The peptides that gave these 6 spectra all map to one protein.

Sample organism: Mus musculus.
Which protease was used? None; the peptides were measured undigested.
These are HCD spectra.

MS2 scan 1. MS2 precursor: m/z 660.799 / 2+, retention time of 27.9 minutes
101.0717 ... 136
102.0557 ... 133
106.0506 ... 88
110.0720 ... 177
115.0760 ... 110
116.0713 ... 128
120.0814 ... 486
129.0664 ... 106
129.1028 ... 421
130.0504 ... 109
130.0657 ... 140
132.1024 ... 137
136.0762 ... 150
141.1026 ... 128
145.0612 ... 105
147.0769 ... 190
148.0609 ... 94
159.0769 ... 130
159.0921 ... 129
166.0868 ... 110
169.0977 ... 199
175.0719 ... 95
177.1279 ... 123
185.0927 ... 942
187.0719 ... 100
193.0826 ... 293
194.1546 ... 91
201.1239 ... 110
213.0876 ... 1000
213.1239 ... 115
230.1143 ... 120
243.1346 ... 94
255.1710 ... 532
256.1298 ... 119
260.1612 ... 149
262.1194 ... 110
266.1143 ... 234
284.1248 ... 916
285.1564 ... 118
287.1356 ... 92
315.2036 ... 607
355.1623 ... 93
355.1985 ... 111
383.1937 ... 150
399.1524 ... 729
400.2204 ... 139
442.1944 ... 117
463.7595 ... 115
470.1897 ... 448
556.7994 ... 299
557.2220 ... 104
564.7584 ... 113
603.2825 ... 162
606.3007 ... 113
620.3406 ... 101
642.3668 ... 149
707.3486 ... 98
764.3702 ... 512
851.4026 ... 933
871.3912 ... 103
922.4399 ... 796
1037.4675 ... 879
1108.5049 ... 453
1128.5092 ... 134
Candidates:
#1 DPADASGTRWASS [almost certain]
Ions assigned:
| m/z | ion |
|---|---|
| 106.0506 | y1+ |
| 193.0826 | y2+ |
| 606.3007 | y5+ |
| 707.3486 | y6+ |
| 764.3702 | y7+ |
| 851.4026 | y8+ |
| 922.4399 | y9+ |
| 1037.4675 | y10+ |
| 1108.5049 | y11+ |
| 603.2825 | y12++ |
| 213.0876 | b2+ |
| 284.1248 | b3+ |
| 399.1524 | b4+ |
| 470.1897 | b5+ |
| 557.2220 | b6+ |
| 871.3912 | b9+ |
| 1128.5092 | b11+ |
| 564.7584 | b11++ |
| 175.0719 | y2-H2O+ |
| 266.1143 | b3-H2O+ |
| 185.0927 | a2+ |
| 256.1298 | a3+ |
| 442.1944 | a5+ |
| 141.1026 | PA-CO internal |
| 145.0612 | SG internal |
| 159.0769 | AS internal |
| 169.0977 | PA internal |
| 187.0719 | AD internal |
| 355.1623 | PADA internal |
| 159.0921 | Imm-W |

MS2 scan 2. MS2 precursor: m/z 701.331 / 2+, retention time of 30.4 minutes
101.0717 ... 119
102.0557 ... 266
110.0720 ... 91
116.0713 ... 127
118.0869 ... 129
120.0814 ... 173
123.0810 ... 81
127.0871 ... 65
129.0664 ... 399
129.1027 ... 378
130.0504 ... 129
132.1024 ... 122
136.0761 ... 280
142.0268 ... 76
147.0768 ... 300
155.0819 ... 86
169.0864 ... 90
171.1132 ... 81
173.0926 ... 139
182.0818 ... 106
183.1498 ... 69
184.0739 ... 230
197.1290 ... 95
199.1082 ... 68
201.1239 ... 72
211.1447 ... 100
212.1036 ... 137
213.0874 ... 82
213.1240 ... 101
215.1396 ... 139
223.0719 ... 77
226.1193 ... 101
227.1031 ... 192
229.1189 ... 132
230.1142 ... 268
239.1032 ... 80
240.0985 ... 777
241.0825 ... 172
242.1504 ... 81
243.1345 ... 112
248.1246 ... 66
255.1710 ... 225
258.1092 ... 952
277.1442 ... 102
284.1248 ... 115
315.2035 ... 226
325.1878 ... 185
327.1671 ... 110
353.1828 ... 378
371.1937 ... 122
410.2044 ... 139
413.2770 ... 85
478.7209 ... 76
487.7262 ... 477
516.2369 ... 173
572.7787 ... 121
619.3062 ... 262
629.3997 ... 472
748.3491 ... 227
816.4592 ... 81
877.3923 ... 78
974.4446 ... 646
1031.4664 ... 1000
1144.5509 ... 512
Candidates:
#1 EQLGPEESREEV [almost certain]
Ions assigned:
| m/z | ion |
|---|---|
| 118.0869 | y1+ |
| 619.3062 | y5+ |
| 748.3491 | y6+ |
| 877.3923 | y7+ |
| 974.4446 | y8+ |
| 487.7262 | y8++ |
| 1031.4664 | y9+ |
| 516.2369 | y9++ |
| 1144.5509 | y10+ |
| 572.7787 | y10++ |
| 258.1092 | b2+ |
| 371.1937 | b3+ |
| 229.1189 | y2-H2O+ |
| 478.7209 | y8-H2O++ |
| 240.0985 | b2-H2O+ |
| 241.0825 | b2-NH3+ |
| 353.1828 | b3-H2O+ |
| 410.2044 | b4-H2O+ |
| 102.0557 | a1+ |
| 230.1142 | a2+ |
| 127.0871 | GP-CO internal |
| 155.0819 | GP internal |
| 171.1132 | LG internal |
| 199.1082 | PE-CO internal |
| 227.1031 | PE internal |
| 242.1504 | QL internal |
| 284.1248 | GPE internal |
| 101.0717 | Imm-Q |

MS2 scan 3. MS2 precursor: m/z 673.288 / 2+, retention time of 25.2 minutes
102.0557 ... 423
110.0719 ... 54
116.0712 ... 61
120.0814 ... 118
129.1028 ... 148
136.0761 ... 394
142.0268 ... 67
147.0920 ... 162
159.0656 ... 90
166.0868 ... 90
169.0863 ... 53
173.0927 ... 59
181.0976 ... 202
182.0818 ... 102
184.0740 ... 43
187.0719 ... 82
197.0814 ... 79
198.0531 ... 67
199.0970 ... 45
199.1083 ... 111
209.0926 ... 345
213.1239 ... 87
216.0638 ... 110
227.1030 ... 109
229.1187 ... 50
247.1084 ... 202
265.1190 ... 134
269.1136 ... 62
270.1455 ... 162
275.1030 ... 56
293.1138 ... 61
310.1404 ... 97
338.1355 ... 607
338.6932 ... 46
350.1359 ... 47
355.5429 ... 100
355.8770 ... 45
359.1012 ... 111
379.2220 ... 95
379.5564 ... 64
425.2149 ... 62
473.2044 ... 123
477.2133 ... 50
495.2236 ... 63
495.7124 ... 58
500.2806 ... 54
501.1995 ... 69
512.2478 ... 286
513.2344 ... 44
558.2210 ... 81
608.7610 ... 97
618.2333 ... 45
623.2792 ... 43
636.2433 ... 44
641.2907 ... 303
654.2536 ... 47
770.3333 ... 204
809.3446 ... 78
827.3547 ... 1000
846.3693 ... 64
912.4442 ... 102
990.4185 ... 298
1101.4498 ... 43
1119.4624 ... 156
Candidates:
#1 EPEYGEESRSY [almost certain]
Ions assigned:
| m/z | ion |
|---|---|
| 182.0818 | y1+ |
| 269.1136 | y2+ |
| 425.2149 | y3+ |
| 512.2478 | y4+ |
| 641.2907 | y5+ |
| 770.3333 | y6+ |
| 827.3547 | y7+ |
| 990.4185 | y8+ |
| 495.7124 | y8++ |
| 1119.4624 | y9+ |
| 608.7610 | y10++ |
| 227.1030 | b2+ |
| 495.2236 | y4-NH3+ |
| 623.2792 | y5-H2O+ |
| 809.3446 | y7-H2O+ |
| 1101.4498 | y9-H2O+ |
| 209.0926 | b2-H2O+ |
| 338.1355 | b3-H2O+ |
| 501.1995 | b4-H2O+ |
| 558.2210 | b5-H2O+ |
| 102.0557 | a1+ |
| 199.1083 | a2+ |
| 187.0719 | GE internal |
| 265.1190 | EY-CO internal |
| 275.1030 | EY-H2O internal |
| 293.1138 | EY internal |
| 350.1359 | EYG internal |
| 136.0761 | Imm-Y |

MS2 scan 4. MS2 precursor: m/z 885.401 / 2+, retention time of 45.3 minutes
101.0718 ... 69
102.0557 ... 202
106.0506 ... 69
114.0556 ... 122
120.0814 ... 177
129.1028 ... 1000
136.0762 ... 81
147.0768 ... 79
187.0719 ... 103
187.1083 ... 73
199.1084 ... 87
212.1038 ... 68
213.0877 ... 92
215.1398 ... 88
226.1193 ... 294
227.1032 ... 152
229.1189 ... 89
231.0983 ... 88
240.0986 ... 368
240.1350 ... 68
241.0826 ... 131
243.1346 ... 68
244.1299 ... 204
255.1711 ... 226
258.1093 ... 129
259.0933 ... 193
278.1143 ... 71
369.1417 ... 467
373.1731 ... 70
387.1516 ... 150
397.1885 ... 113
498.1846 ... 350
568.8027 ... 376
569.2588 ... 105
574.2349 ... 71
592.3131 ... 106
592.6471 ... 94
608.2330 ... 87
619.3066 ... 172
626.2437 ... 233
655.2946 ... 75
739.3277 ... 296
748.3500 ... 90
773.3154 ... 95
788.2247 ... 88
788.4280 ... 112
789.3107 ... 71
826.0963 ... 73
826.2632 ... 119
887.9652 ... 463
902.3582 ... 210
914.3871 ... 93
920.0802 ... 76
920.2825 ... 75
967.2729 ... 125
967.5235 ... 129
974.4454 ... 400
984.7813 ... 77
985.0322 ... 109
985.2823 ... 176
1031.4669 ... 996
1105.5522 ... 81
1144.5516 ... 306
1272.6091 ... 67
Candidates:
#1 [Gln->pyro-Glu]-QQEEQLGPEESREEV [almost certain]
Ions assigned:
| m/z | ion |
|---|---|
| 619.3066 | y5+ |
| 748.3500 | y6+ |
| 974.4454 | y8+ |
| 1031.4669 | y9+ |
| 1144.5516 | y10+ |
| 1272.6091 | y11+ |
| 240.0986 | b2+ |
| 369.1417 | b3+ |
| 498.1846 | b4+ |
| 626.2437 | b5+ |
| 739.3277 | b6+ |
| 229.1189 | y2-H2O+ |
| 608.2330 | b5-H2O+ |
| 212.1038 | a2+ |
| 387.1516 | QEE internal |
| 101.0718 | Imm-Q |
| 102.0557 | Imm-E |

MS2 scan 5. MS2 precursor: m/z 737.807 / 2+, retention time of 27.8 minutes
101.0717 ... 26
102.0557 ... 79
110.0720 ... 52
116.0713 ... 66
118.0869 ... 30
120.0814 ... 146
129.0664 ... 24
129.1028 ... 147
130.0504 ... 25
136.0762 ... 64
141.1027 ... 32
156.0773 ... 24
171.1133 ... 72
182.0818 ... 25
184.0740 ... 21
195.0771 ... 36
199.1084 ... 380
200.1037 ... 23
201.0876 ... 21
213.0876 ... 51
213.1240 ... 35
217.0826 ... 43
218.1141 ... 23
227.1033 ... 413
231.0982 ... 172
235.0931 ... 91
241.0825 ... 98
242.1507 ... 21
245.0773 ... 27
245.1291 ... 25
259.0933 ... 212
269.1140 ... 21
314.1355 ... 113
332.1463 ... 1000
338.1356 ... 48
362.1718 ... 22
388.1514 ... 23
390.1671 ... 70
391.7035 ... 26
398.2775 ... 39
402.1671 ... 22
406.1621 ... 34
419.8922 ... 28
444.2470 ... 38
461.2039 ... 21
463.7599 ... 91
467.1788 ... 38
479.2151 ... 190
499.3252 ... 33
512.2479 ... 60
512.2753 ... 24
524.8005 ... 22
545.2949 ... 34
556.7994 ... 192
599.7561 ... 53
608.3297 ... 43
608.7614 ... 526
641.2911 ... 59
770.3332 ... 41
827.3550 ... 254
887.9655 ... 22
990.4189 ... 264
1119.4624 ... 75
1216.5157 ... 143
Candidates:
#1 EEPEYGEESRSY [almost certain]
Ions assigned:
| m/z | ion |
|---|---|
| 182.0818 | y1+ |
| 269.1140 | y2+ |
| 512.2479 | y4+ |
| 641.2911 | y5+ |
| 770.3332 | y6+ |
| 827.3550 | y7+ |
| 990.4189 | y8+ |
| 1119.4624 | y9+ |
| 1216.5157 | y10+ |
| 608.7614 | y10++ |
| 259.0933 | b2+ |
| 599.7561 | y10-H2O++ |
| 241.0825 | b2-H2O+ |
| 338.1356 | b3-H2O+ |
| 467.1788 | b4-H2O+ |
| 102.0557 | a1+ |
| 231.0982 | a2+ |
| 390.1671 | PEY internal |
| 136.0762 | Imm-Y |

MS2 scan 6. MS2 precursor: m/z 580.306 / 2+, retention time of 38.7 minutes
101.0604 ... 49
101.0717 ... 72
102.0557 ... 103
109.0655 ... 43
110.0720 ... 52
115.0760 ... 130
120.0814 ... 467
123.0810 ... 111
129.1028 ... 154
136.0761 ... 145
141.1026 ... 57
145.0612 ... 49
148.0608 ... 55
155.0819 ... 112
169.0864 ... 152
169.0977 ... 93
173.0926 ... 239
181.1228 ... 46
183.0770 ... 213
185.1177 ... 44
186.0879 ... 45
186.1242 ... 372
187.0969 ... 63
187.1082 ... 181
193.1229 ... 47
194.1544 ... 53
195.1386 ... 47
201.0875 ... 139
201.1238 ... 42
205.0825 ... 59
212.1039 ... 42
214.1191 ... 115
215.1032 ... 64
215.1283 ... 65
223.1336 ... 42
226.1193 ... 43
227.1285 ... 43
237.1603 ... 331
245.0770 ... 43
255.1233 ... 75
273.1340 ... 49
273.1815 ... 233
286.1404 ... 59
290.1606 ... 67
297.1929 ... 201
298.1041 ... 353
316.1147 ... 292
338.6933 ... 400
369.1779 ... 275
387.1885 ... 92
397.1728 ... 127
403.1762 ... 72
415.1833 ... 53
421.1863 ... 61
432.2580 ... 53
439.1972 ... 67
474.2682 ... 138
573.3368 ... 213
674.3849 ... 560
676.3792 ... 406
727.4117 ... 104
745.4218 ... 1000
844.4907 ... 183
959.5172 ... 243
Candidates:
#1 EADVATVRLGE [almost certain]
Ions assigned:
| m/z | ion |
|---|---|
| 148.0608 | y1+ |
| 205.0825 | y2+ |
| 474.2682 | y4+ |
| 573.3368 | y5+ |
| 674.3849 | y6+ |
| 745.4218 | y7+ |
| 844.4907 | y8+ |
| 959.5172 | y9+ |
| 201.0875 | b2+ |
| 316.1147 | b3+ |
| 415.1833 | b4+ |
| 727.4117 | y7-H2O+ |
| 183.0770 | b2-H2O+ |
| 298.1041 | b3-H2O+ |
| 397.1728 | b4-H2O+ |
| 102.0557 | a1+ |
| 173.0926 | a2+ |
| 387.1885 | a4+ |
| 187.1082 | DV-CO internal |
| 201.1238 | TV internal |
| 215.1032 | DV internal |
| 286.1404 | ADV internal |

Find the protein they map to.
Secretogranin-1 (Chgb, P16014).

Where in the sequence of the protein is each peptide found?
DPADASGTRWASS (88-100), EADVATVRLGE (320-330), EEPEYGEESRSY (344-355), EPEYGEESRSY (345-355), QQEEQLGPEESREEV (483-497), EQLGPEESREEV (486-497).

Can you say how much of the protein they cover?
Of the 677 residues in the protein, the peptides cover 51, or 8%.